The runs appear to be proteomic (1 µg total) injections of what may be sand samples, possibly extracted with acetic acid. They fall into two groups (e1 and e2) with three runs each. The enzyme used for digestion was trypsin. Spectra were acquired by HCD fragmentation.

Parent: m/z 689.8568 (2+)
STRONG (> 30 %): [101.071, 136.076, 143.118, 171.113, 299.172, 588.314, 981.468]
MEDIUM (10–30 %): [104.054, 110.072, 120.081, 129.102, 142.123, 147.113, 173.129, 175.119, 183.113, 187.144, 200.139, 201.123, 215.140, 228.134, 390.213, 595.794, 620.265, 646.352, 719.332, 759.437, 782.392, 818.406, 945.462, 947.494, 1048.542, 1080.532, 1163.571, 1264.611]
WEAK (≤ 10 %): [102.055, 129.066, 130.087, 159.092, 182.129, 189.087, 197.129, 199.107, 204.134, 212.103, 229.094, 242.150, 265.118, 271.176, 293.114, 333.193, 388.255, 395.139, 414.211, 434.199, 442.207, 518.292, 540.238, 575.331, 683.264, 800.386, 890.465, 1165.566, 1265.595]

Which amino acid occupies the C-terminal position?
Lysine (K)

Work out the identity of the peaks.
147.113 -> y1+ +K | 333.193 -> y2+ +W | 390.213 -> y3+ +G | 588.314 -> y5+ +PT | 818.406 -> y7+ +ET | 981.468 -> y8+ +Y | 1080.532 -> y9+ +V | 171.113 -> b2+ +GL | 299.172 -> b3+ +Q | 129.102 -> y1-H2O+ | 130.087 -> y1-NH3+ | 595.794 -> y10-H2O++ | 143.118 -> a2+ | 271.176 -> a3+ | 199.107 -> internal-TP | 200.139 -> internal-QV-CO | 228.134 -> internal-QV | 242.150 -> internal-LQ | 265.118 -> internal-YE-CO | 293.114 -> internal-YE | 442.207 -> internal-PTGW | 101.071 -> Imm-Q | 102.055 -> Imm-E | 136.076 -> Imm-Y | 159.092 -> Imm-W

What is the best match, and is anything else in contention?
GLQVYETPTGWK
Confidence: 0.99

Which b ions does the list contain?
b2 and b3.

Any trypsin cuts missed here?
No missed sites.

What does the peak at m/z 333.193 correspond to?
At m/z 333.193 the ion is y2+, which denotes the last 2 residues (WK), charge 1+.

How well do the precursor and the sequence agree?
theoretical_mz=689.8537; error=+4.5 ppm.